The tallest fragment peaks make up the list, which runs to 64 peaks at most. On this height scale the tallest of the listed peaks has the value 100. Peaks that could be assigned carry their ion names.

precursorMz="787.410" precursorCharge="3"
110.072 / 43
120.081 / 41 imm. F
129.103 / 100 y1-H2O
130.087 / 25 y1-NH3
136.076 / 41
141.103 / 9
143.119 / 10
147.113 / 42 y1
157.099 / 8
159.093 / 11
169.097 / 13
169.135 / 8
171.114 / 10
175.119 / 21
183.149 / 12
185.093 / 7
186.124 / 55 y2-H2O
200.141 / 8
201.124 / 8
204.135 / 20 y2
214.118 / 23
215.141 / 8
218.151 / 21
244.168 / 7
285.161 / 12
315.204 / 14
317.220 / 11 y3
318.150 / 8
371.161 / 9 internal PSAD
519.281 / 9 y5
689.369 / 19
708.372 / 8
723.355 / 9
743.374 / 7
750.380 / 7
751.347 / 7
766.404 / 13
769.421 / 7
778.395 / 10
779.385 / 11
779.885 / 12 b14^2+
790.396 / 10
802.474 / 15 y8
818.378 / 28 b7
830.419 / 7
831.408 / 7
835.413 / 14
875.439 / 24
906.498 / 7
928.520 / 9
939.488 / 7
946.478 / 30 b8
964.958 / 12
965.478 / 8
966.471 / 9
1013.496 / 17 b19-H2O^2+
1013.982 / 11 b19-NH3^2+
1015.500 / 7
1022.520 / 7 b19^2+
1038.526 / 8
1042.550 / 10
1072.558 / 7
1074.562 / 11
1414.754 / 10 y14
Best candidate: GRDVFNEKPSADELLAVSDIGK
ID confidence: 90%
PTMs: none
Chemical formula: C102H166N28O36
Calculated monoisotopic mass: 2359.2020 Da
Bonds covered: 7 of 21
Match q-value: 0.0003
Stretches of unproven order: G1-E7, P9-L14, L15-V17, S18-D19

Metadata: Proteins were subjected to digestion with trypsin. Acquired with HCD fragmentation.